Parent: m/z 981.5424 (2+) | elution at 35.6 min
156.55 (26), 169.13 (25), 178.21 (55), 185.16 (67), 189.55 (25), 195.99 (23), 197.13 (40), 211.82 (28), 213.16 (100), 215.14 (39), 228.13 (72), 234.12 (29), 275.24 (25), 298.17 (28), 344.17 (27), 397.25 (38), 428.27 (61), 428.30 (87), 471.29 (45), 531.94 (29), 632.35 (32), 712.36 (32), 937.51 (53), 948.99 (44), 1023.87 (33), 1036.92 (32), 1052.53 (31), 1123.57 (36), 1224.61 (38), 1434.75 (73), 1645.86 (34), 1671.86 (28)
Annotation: 185.16 -> a2, 213.16 -> b2, 298.17 -> int. SPI, 397.25 -> y3, 937.51 -> y8, 1052.53 -> y9, 1123.57 -> y10, 1224.61 -> y11, 1434.75 -> y13
Candidates:
1. IVLTTPLTADSPINEHLK	0.90
Modified residues: none | Monoisotopic mass: 1961.0833 Da | Precursor error: -6.7 ppm | Matched intensity: 35% | Cleavages seen: 7 of 17 | From protein: 4-hydroxyphenylpyruvate dioxygenase (Fjoh_0729, A5FM06) | Residues: 78-95 | Neutral mass: 1961.070 Da

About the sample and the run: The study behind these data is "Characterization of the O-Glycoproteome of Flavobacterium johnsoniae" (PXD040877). Biological source: Flavobacterium johnsoniae UW101. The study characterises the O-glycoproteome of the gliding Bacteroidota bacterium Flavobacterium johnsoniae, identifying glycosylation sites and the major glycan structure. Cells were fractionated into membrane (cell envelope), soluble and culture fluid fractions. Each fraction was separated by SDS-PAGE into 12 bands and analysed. Experimental condition: strain: UW101; material: soluble fraction; extract: SDS-PAGE gel bands, trypsin digest. Protein digestion was performed with trypsin. MS/MS acquired on Orbitrap Fusion Lumos.